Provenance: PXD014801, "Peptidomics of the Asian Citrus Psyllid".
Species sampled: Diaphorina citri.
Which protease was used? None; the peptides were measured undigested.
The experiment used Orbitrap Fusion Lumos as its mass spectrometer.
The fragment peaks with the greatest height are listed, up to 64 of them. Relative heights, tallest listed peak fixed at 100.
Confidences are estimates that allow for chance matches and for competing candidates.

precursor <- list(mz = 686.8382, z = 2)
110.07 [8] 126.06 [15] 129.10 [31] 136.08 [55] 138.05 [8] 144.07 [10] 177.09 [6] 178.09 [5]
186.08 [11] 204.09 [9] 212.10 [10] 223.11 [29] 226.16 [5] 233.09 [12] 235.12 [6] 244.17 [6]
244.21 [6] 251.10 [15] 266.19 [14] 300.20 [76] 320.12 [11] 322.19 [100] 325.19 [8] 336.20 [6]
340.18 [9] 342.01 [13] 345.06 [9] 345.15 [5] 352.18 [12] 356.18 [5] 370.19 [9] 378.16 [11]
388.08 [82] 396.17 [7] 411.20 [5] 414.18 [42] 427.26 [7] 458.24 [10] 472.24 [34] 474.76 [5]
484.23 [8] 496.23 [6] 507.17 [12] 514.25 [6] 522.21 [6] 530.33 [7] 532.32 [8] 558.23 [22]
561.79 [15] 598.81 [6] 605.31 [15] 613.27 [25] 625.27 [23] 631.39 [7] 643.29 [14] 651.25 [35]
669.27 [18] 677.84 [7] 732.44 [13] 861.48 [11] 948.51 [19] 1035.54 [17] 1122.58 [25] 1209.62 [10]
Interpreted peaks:
ion	m/z
immonium Y	136.08
y2	177.09
a2	223.11
b2-H2O	233.09
b2	251.10
b3-H2O	320.12
y9 2+	474.76
y5	532.32
y11 2+	561.79
b11 2+	598.81
y12 2+	605.31
y6	631.39
p-H2O 2+	677.84
y7	732.44
y8	861.48
y9	948.51
y10	1035.54
y11	1122.58
y12	1209.62
Proposed peptide: YSSSSETVRKATG (prob. 0.99)
Calculated monoisotopic mass: 1371.6630 Da; Cleavages seen: 9 of 12; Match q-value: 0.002; Source protein: Protein anoxia up-regulated (LOC103513598, A0A1S3D8S7); Protein's organism: Diaphorina citri; Residues whose order the peaks leave open: R9-A11, T12-G13